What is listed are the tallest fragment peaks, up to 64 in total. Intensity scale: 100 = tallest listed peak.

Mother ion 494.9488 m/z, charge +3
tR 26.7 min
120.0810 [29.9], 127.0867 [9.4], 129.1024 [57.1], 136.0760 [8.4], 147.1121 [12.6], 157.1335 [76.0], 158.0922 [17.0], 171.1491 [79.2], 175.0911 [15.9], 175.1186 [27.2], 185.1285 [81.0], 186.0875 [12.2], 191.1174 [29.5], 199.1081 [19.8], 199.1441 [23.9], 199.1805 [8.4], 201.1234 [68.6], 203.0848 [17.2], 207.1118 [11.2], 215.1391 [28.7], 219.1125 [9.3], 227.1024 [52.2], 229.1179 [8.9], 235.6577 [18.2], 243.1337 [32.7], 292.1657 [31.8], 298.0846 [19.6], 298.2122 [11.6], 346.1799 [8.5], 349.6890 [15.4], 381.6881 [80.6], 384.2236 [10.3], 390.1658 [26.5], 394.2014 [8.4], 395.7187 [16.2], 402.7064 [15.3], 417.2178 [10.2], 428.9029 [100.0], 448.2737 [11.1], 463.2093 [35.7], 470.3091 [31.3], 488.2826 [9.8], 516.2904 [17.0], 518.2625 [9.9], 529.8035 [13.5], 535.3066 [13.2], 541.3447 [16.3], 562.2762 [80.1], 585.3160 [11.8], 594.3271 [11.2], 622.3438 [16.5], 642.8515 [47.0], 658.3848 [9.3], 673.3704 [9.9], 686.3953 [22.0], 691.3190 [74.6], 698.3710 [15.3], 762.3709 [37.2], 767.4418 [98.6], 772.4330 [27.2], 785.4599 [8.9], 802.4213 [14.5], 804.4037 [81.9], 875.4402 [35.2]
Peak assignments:
ion	m/z
y1 +R	175.1186
y4 +PVV	470.3091
y4(2+)	235.6577
y5 +A	541.3447
y7 +PE	767.4418
y7(2+)	384.2236
y8(2+) +K	448.2737
y9(2+) +Y	529.8035
y10(2+) +E	594.3271
y11(2+) +P	642.8515
y11(3+)	428.9029
b2 +VV	199.1441
y1-17	158.0922
y10-18(2+)	585.3160
a2	171.1491
int PEY	390.1658
int PEYK	518.2625
Imm-Y	136.0760
Hits:
* VVPEYKPEAPVVR: 0.99
Modifications: none
Formula: C69H111N17O19
Theoretical neutral mass: 1481.8242 Da
Bond coverage: 8 of 12
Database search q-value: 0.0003
Source protein: non-specific serine/threonine protein kinase (PSYICH_LOCUS4557, A0A9P0CR31)
Position in protein: 8362-8374
Protein's organism: Psylliodes chrysocephalus
Observed mass: 1481.825 Da
Another precursor seems to contribute: AMVGIVAGGGR [z=2] - b2 203.0848, y5 417.2178, y6 516.2904, y8 686.3953, y9 785.4599

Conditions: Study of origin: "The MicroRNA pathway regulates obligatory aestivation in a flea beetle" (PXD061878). The sample was obtained from Psylliodes chrysocephalus. Sample conditions: material: whole body, adult females (pool of 4). Cleaved with trypsin. The measurements used Q Exactive as the mass spectrometer and HCD for fragmentation.